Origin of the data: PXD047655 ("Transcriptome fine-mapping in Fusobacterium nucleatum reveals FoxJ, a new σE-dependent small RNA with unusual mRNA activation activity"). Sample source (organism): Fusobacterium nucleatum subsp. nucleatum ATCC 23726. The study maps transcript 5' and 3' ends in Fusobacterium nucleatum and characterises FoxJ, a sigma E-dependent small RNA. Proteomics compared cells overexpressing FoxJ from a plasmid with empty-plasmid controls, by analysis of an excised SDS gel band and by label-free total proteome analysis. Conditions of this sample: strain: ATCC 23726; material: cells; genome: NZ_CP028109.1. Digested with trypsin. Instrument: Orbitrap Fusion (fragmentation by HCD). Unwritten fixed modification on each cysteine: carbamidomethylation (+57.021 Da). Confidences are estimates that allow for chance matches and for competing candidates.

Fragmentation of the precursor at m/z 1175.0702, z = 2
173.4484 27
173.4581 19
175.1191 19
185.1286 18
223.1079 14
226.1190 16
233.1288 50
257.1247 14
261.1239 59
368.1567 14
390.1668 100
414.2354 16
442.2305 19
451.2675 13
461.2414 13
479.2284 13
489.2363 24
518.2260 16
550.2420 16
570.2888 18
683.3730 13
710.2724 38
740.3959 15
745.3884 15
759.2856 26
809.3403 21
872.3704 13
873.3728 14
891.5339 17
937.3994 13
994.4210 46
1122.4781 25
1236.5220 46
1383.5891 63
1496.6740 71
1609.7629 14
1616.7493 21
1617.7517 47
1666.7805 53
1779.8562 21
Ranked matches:
1) ALEGAQLGILFNQGQVCCAGSR (highly likely, 90%)
Modified residues: only the fixed ones
Elemental formula: C98H161N31O32S2
Calculated mass: 2348.1365 Da
Matched intensity: 51%
Cleavages seen: 15 of 21
Source protein: Aldehyde dehydrogenase (NAD) family protein (aldA, D5RD92)
Neutral mass: 2348.126 Da
Order not fixed by the main ion series: A1-L2, E3-A5, C18-S21
Assigned peaks:
m/z 175.1191: y1
m/z 185.1286: b2
m/z 257.1247: GAQ internal
m/z 414.2354: a5
m/z 442.2305: b5
m/z 550.2420: y5
m/z 570.2888: b6
m/z 683.3730: b7
m/z 710.2724: y6
m/z 740.3959: b8
m/z 809.3403: y7
m/z 937.3994: y8
m/z 994.4210: y9
m/z 1122.4781: y10
m/z 1236.5220: y11
m/z 1383.5891: y12
m/z 1496.6740: y13
m/z 1609.7629: y14
m/z 1666.7805: y15
m/z 1779.8562: y16